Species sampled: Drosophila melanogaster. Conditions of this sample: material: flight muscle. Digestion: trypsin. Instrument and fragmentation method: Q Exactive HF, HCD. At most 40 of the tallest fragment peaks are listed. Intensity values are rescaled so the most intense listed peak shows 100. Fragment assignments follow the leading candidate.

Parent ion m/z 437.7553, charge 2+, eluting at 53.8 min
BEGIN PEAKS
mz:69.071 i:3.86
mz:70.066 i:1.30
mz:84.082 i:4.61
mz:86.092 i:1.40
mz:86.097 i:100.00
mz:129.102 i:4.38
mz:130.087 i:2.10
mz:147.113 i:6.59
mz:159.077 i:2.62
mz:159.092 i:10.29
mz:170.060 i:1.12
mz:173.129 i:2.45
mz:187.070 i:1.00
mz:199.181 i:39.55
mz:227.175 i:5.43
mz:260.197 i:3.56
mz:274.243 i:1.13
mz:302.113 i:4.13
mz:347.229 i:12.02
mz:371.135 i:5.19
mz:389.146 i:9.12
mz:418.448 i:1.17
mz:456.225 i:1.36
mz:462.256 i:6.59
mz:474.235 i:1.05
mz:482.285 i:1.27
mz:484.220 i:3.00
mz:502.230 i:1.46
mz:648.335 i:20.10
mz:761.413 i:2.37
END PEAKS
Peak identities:
- 147.113: y1 +K
- 260.197: y2 +I
- 347.229: y3 +S
- 462.256: y4 +D
- 648.335: y5 +W
- 761.413: y6 +I
- 227.175: b2 +II
- 129.102: y1-H2O
- 130.087: y1-NH3
- 199.181: a2
- 302.113: internal WD
- 371.135: internal WDS-H2O
- 389.146: internal WDS
- 502.230: internal IWDS
- 84.082: K-NH3 immonium
- 86.097: L/I immonium
- 159.092: W immonium
Suggested sequence: IIWDSIK
Probability: 0.99
Could also be: nothing close
Modifications: none
Theoretical neutral mass: 873.4960 Da
Precursor mass error: +0.0 ppm
Matched intensity: 91%
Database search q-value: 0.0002
Observed mass: 873.496 Da
Order taken from the database: none